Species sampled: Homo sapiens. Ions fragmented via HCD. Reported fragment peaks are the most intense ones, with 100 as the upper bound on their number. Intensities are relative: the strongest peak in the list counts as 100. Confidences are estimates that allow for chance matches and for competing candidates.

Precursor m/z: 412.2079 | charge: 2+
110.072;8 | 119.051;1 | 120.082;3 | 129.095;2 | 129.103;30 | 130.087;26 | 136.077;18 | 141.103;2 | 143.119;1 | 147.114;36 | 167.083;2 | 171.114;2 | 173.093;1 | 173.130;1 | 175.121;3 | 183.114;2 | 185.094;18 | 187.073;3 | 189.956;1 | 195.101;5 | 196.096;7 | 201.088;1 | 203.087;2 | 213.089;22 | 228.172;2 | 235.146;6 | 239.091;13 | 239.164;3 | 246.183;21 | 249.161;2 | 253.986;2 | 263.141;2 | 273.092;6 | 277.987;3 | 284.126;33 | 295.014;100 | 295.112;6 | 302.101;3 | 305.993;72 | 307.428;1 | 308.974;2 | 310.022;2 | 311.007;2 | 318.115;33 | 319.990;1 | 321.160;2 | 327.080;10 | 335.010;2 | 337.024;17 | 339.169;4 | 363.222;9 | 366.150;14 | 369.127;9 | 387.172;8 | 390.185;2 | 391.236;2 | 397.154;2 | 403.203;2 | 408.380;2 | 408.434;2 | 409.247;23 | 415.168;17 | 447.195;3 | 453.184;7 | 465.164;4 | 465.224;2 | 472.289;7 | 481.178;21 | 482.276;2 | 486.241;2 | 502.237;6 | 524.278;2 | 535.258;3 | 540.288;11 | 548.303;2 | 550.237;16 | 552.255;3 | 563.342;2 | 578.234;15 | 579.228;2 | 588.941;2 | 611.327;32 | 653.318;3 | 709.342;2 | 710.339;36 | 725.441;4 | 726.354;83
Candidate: PDAMYVK
Probability correct: 99%
Mods: none; Chemical formula: C37H58N8O11S; Calculated monoisotopic mass: 822.3946 Da; Error: +8.1 ppm; From protein: Elongin-C (ELOC, Q15369); Location: 14-20; Precursor neutral mass: 822.401 Da
Peak identities: 726.354: y6+, 147.114: y1+, 318.115: internal DAM, 284.126: b3+, 611.327: y5+, 129.103: y1-H2O+, 130.087: y1-NH3+, 409.247: y3+, 213.089: b2+, 481.178: internal DAMY, 246.183: y2+, 185.094: a2+, 136.077: immonium Y, 415.168: b4+, 550.237: a5+, 578.234: b5+, 366.150: internal AMY, 540.288: y4+, 387.172: a4+, 465.224: internal AMYV, 391.236: y3-H2O+, 228.172: y2-H2O+, 397.154: b4-H2O+, 403.203: p-H2O++